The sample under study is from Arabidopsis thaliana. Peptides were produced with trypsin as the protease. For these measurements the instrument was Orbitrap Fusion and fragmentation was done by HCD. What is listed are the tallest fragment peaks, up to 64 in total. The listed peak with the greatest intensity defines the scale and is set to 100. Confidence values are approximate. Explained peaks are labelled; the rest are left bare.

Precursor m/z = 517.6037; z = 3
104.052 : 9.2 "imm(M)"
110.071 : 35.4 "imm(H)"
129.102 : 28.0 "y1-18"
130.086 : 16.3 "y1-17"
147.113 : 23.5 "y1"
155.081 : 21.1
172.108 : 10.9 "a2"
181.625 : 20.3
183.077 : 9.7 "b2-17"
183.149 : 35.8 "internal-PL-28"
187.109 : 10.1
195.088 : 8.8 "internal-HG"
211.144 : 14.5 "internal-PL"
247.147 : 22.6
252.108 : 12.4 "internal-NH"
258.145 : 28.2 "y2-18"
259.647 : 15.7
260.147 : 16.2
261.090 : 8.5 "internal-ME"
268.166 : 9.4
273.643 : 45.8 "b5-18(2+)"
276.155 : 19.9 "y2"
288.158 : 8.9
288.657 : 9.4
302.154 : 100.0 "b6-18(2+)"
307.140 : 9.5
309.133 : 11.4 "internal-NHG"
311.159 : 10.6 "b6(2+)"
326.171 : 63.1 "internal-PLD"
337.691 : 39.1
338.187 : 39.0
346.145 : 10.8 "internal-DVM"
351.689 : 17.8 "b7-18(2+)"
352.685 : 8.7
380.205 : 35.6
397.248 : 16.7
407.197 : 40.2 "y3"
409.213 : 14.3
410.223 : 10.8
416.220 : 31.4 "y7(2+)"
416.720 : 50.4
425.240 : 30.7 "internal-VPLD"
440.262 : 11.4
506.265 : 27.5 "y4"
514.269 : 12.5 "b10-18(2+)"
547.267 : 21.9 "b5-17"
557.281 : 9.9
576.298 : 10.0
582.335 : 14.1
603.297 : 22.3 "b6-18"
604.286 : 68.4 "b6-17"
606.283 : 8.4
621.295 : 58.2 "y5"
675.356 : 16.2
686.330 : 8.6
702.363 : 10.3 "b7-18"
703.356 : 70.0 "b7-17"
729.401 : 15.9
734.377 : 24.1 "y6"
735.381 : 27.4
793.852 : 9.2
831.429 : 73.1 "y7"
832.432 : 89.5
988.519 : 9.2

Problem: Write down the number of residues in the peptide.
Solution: 14 residues.

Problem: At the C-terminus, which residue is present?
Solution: K = lysine.

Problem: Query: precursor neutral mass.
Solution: 1549.789 Da. Working: subtract the proton mass 1.00728 from the m/z, then multiply by 3.

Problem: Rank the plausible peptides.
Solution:
1. QAINHGVPLDVMEK [0.99]

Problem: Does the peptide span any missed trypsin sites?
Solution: There are none.

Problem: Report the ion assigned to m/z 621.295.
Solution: The annotation at m/z 621.295 is y5, which stands for the last 5 residues (DVMEK), charge 1+.

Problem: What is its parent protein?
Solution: Probable 2-oxoacid dependent dioxygenase (GSL-OH, Q9SKK4), residues 88 to 101; it is shared, with other genes numbering 2.

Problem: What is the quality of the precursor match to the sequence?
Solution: The deviation from the calculated m/z of 517.6047 is -1.9 ppm.